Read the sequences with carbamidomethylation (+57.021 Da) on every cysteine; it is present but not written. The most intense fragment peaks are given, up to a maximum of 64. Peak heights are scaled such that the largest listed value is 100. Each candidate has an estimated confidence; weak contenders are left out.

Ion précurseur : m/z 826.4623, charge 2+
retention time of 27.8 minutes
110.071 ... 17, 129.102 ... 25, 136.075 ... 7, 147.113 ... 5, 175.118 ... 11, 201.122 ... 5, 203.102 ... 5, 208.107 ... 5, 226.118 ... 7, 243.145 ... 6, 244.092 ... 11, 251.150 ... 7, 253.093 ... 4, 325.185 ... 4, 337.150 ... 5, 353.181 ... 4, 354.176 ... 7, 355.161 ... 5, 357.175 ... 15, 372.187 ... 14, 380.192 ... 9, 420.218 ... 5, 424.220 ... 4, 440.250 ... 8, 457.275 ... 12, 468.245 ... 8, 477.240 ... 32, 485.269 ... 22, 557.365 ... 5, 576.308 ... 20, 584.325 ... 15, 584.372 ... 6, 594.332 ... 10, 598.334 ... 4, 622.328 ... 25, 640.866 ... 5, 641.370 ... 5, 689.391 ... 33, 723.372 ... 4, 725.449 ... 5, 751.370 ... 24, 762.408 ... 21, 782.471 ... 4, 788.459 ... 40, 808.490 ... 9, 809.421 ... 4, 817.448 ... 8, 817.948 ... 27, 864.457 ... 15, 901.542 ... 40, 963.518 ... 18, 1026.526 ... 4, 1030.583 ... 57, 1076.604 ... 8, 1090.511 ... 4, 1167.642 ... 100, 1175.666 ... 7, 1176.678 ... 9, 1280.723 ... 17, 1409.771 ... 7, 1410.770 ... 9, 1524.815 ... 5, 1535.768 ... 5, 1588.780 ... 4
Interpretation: KNEIHEIVLVGGSTR [99%]
Elemental formula: C71H122N22O23
Monoisotopic mass: 1650.9053 Da
Mass error: +2.9 ppm
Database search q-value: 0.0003
Source protein: Endoplasmic reticulum chaperone BIP (LOC116298213, A0A6P8IAZ2)
Location: 360-374
Measured neutral mass: 1650.910 Da
Order not shown by the fragments: G12-T14
Ions assigned:
1167.64 → y11
1030.58 → y10
788.46 → y8
901.54 → y9
689.39 → y7
477.24 → y5
817.95 → prec-NH3++
622.33 → b5
751.37 → b6
485.27 → b4
762.41 → y14++
576.31 → y6
963.52 → b8
110.07 → immonium H
1280.72 → y12
584.33 → y11++
357.18 → int NEI
864.46 → b7
372.19 → b3
457.28 → a4
244.09 → int NE
175.12 → y1
594.33 → a5
380.19 → int EIH
1176.68 → b10 iso1
1410.77 → y13 iso1
817.45 → prec-H2O++
468.25 → b4-NH3
1076.60 → b9
1409.77 → y13
226.12 → b2-NH3
1175.67 → b10
354.18 → b3-H2O
251.15 → int IH
243.15 → b2
355.16 → b3-NH3
641.37 → y12++ iso1
640.87 → y12++
420.22 → y4
723.37 → a6
424.22 → b7-NH3++

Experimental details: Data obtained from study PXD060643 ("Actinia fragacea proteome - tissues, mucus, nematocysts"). Species: Actinia fragacea. Sample details: extract: SDT buffer protein extract, trypsin digest. Cleaved with trypsin. Spectrometer: Q Exactive HF.